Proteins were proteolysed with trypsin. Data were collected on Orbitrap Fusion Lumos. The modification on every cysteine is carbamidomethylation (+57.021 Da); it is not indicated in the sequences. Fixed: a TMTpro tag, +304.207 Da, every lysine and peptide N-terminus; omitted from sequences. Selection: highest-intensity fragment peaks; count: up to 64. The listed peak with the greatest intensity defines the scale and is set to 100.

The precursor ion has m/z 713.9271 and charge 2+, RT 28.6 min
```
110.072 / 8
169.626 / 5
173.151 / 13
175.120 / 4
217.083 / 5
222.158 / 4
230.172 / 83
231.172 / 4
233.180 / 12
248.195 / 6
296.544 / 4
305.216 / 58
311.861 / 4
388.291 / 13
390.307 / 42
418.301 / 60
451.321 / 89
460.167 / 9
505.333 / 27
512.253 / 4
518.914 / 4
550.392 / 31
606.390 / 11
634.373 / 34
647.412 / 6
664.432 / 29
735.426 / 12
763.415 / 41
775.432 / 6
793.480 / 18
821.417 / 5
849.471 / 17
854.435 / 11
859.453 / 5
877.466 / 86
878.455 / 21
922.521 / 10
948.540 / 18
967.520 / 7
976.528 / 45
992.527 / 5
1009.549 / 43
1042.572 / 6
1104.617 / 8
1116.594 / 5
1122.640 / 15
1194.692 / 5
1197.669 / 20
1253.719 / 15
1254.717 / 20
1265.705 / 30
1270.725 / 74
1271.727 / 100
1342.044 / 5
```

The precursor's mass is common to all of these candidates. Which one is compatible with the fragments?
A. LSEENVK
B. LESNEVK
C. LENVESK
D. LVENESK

Best fit: A
b and y ions with a match: 12 for A, 8 for B, 4 for C and 4 for D.

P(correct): 99%
Explained peaks: 451.321 -> y1, 550.392 -> y2, 664.432 -> y3, 793.480 -> y4, 922.521 -> y5, 1009.549 -> y6, 418.301 -> b1, 505.333 -> b2, 634.373 -> b3, 763.415 -> b4, 877.466 -> b5, 976.528 -> b6, 647.412 -> y3-NH3, 992.527 -> y6-NH3, 859.453 -> b5-H2O, 390.307 -> a1, 606.390 -> a3, 735.426 -> a4, 849.471 -> a5, 948.540 -> a6, 217.083 -> int. SE, 460.167 -> int. SEEN, 305.216 -> cleaved tag